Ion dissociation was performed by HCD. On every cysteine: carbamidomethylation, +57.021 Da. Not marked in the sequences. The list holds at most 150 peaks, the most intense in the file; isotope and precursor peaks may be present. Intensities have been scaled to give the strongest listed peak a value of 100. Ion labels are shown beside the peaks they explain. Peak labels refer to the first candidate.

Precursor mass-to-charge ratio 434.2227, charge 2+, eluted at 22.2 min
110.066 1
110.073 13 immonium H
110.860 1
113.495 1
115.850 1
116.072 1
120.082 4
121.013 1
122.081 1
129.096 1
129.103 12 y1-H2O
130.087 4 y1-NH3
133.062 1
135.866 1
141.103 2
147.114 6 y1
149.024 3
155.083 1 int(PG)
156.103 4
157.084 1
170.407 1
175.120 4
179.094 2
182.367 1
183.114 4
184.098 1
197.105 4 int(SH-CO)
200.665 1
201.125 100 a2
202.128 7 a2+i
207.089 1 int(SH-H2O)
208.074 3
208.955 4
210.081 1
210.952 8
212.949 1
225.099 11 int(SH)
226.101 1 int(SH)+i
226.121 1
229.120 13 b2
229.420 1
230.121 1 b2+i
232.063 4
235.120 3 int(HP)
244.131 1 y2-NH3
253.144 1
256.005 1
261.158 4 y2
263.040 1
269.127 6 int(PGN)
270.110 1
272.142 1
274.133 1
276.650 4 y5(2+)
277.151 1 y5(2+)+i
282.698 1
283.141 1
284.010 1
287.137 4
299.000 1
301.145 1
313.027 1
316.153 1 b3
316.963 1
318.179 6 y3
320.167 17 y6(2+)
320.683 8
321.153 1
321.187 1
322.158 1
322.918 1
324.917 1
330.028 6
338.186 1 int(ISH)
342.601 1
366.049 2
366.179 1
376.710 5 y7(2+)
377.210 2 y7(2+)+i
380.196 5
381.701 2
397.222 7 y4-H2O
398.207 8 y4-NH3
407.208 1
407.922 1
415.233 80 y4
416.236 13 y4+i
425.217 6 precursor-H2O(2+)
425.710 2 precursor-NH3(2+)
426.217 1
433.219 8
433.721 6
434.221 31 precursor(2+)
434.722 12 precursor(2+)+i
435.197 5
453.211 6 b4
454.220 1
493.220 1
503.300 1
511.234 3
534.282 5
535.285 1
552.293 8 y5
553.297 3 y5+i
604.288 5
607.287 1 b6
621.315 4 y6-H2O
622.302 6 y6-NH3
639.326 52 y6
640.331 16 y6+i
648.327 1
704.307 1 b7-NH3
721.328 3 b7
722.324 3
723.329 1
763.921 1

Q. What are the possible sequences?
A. DISHPGNK (near certain, 99%)

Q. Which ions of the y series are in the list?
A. y1, y2, y3, y4, y5, y6 and y7.

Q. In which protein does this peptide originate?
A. Transducin-like enhancer protein 1 (TLE1, Q04724), residues 511 to 518 (shared; other genes: 1).

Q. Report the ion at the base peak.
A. You are looking at a2 at m/z 201.125, which corresponds to the first 2 residues (DI), charge 1+, minus CO.